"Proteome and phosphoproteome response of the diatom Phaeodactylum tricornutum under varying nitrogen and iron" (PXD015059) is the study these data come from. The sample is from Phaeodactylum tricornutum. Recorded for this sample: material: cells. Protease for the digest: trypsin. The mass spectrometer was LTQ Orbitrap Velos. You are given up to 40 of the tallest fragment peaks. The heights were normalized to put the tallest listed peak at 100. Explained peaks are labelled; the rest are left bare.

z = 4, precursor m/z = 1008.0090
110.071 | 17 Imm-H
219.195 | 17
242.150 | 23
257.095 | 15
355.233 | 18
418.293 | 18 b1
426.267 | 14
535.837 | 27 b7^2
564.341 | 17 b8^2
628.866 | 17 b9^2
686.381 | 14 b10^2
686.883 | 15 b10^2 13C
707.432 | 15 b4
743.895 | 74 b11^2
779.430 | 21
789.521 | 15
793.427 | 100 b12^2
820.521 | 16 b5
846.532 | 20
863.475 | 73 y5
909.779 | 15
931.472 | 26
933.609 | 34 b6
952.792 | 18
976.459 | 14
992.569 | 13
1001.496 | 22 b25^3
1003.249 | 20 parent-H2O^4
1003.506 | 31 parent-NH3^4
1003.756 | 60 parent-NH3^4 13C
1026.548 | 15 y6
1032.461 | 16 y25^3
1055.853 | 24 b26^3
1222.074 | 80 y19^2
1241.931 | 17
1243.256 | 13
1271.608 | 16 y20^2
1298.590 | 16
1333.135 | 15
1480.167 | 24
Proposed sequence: (+304.21)-LAAFLLHGEDDVPTFFGGPANHDEFYPEEGK(+304.21) as its M+1 isotope, very likely, 85%
Modifications: an iTRAQ 8-plex tag on the N-terminus and an iTRAQ 8-plex tag on K31; Matched intensity: 70%; Cleavages seen: 12 of 30; Source protein: CRAL-TRIO domain-containing protein (PTTT1_LOCUS11719, A0A8J9X0J1); Protein positions: 262-292; Species: Phaeodactylum tricornutum; Neutral mass: 4028.007 Da (M+1 peak)